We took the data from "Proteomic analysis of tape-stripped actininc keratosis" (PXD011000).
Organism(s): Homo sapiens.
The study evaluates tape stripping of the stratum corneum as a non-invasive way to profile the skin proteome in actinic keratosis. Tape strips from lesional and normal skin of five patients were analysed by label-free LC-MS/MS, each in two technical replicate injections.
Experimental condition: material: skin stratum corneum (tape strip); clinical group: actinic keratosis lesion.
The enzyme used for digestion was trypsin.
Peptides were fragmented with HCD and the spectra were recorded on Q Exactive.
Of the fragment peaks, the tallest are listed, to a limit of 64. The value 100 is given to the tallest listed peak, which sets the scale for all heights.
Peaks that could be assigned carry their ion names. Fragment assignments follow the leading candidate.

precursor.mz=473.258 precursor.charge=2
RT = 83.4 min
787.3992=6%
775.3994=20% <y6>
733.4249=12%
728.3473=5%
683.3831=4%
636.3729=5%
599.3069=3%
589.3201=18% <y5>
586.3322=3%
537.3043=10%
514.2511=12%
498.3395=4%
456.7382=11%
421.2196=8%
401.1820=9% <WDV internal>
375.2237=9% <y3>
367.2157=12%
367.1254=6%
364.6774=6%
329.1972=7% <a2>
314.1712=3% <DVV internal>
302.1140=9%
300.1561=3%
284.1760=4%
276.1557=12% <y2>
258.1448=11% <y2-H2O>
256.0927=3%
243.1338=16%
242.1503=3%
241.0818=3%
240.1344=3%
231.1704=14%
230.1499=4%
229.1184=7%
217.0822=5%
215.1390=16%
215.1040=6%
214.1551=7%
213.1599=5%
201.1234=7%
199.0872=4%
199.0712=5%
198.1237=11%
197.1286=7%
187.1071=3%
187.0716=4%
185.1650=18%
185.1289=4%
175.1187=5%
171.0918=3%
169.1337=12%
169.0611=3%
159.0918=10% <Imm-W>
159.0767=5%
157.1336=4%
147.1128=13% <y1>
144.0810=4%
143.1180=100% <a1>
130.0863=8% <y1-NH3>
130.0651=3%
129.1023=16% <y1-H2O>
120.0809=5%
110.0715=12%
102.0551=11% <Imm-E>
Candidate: (cam)-IWDVVEK
Match probability: 0.90
Modifications: carbamidomethylation on the N-terminus
Explained intensity: 43%
Bonds covered: 5 of 6
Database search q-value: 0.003
Stretches of unproven order: D3-V4